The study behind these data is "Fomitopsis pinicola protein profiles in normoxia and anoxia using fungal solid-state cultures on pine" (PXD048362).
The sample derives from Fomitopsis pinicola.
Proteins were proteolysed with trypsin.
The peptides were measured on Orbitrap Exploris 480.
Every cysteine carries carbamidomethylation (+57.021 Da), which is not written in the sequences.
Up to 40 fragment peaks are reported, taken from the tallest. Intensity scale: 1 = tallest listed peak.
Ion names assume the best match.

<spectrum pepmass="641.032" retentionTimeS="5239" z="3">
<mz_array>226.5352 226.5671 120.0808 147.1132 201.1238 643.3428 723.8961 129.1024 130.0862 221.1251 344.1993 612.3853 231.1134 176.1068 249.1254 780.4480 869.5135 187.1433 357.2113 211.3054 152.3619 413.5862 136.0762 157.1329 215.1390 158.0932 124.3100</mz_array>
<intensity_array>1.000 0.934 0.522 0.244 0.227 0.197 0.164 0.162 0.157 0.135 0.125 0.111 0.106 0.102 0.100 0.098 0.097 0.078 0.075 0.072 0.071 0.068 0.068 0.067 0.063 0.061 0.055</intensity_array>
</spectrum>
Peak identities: 120.0808 = immonium F, 129.1024 = y(1)-H2O+, 130.0862 = y(1)-NH3+, 147.1132 = y(1)+, 187.1433 = y(3)++, 221.1251 = a(2)+, 231.1134 = b(2)-H2O+, 249.1254 = b(2)+, 344.1993 = b(3)-H2O+, 723.8961 = y(12)++, 780.4480 = y(13)++, 869.5135 = y(7)-NH3+
Proposed sequence: FTLIFANVEERDILLK
Confidence: 0.90
Elemental formula: C90H145N21O25 | Bond coverage: 5 of 15 | Observed mass: 1920.074 Da